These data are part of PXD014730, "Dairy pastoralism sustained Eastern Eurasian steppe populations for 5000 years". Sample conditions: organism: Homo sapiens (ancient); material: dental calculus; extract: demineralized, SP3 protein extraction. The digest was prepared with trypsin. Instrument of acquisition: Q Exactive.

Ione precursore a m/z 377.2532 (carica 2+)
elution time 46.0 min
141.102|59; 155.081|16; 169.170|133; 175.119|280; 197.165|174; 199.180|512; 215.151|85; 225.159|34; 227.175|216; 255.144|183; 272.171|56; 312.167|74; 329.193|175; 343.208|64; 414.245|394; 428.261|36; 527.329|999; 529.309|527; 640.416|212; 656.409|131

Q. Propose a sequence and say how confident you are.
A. LLLAAPR (almost certain, 99%)

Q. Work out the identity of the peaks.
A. 175.12 y_1; 199.18 a_2; 227.18 b_2; 255.14 y_2-NH3; 272.17 y_2; 343.21 y_3; 414.25 y_4; 527.33 y_5; 640.42 y_6

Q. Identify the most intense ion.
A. m/z 527.329 is y_5: the last 5 residues (LAAPR), charge 1+.

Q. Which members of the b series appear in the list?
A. b2.

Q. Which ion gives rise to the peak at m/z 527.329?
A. m/z 527.329 is due to y_5, that is, the last 5 residues (LAAPR), charge 1+.